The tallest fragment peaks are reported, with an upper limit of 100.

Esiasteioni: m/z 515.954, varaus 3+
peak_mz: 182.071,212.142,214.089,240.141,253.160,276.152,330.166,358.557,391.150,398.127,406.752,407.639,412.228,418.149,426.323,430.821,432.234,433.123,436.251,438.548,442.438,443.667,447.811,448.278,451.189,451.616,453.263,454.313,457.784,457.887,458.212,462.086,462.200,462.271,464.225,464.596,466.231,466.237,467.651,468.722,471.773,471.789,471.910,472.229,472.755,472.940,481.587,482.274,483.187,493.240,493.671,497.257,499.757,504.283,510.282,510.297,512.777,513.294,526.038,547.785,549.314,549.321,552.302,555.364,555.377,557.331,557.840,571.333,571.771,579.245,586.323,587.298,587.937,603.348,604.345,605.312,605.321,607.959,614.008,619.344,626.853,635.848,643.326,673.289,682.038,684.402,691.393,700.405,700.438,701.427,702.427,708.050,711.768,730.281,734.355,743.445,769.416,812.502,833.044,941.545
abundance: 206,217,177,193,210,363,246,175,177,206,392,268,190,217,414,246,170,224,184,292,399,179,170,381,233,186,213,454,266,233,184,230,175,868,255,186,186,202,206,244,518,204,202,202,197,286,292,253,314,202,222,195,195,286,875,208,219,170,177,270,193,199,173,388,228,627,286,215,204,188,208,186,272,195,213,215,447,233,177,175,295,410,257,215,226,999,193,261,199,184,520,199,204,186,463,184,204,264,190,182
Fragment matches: 276.152 [y(2)]; 605.312 [y(5)]; 734.355 [y(6)]; 454.313 [b(4)]; 555.364 [b(5)]; 684.402 [b(6)]; 812.502 [b(7)]; 406.752 [b(7)(2+)]; 941.545 [b(8)]; 571.333 [b(10)(2+)]; 635.848 [b(11)(2+)]; 587.298 [y(5)-H2O]; 462.271 [b(8)-H2O(2+)]; 513.294 [b(9)-NH3(2+)]; 626.853 [b(11)-H2O(2+)]; 691.393 [b(12)-NH3(2+)]; 510.282 [precursor-NH3(3+)]; 330.166 [internal-ETV]
Hits:
- LRAITEKETVEKE 0.99
PTMs: none
Chemical formula: C66H116N18O24
Calculated monoisotopic mass: 1544.8410 Da
Cleavages seen: 7 of 12
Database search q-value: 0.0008
Organism: Mus musculus
Measured neutral mass: 1544.840 Da
Order not fixed by the main ion series: L1-I4, T9-V10, K12-E13

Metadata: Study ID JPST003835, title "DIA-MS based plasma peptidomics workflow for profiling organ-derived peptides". The sample under study is from Mus musculus. The analysis was done without digesting the sample with a protease. Recorded on timsTOF HT.